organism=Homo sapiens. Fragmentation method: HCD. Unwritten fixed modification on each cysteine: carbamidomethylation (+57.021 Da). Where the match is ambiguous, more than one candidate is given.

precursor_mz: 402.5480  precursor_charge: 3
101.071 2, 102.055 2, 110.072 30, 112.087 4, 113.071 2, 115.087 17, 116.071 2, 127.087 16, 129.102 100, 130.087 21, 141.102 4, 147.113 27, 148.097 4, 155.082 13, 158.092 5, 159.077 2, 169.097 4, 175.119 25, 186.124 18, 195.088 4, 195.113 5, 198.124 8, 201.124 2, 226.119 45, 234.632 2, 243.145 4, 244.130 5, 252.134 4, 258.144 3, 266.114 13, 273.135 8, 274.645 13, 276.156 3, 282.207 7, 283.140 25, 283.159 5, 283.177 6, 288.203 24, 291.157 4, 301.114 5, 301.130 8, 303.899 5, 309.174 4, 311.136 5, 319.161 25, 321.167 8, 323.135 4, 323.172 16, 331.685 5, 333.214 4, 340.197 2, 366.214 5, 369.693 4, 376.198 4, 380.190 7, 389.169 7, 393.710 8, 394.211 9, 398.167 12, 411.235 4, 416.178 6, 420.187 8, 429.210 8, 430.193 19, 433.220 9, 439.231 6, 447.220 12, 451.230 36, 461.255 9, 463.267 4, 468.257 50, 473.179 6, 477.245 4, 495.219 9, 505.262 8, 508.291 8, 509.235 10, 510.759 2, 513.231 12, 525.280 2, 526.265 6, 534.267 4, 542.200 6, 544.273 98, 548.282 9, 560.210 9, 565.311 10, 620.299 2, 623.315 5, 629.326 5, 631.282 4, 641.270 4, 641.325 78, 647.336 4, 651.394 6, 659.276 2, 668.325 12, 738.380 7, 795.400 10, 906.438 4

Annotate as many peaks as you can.
129.102 y1-H2O, 544.273 y5, 641.325 y6, 468.257 b5, 226.119 b5-NH3²⁺, 451.230 b5-NH3, 147.113 y1, 319.161 y3, 283.140 int PQG, 130.087 y1-NH3, 430.193 y4-NH3, 186.124 b2, 323.172 b7-NH3²⁺, 127.087 int GP-CO, 155.082 int GP, 274.645 b6-NH3²⁺, 447.220 y4, 398.167 int PQGD, 795.400 y8, 565.311 b6, 394.211 b4-NH3, 548.282 b6-NH3, 495.219 int PPQGD, 429.210 y4-H2O, 321.167 y6²⁺, 738.380 y7, 380.190 int PQGP, 283.177 b3, 526.265 y5-H2O, 623.315 y6-H2O, 331.685 b7²⁺, 244.130 y2-H2O, 195.113 int PP, 301.114 int QGD, 283.159 b6²⁺, 411.235 b4, 369.693 y7²⁺, 906.438 y9-NH3, 169.097 b2-NH3, 477.245 int PQGPP, 252.134 int GPP, 101.071 imm Q, 234.632 b5²⁺, 510.759 y10²⁺

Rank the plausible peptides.
GKPQGPPPQGDK
How sure: confident

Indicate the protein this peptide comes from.
Basic salivary proline-rich protein 2 (PRB2, P02812), residues 96 to 107 (shared; other genes: 1).

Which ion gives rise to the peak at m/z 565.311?
m/z 565.311 represents b6, namely the first 6 residues (GKPQGP), charge 1+.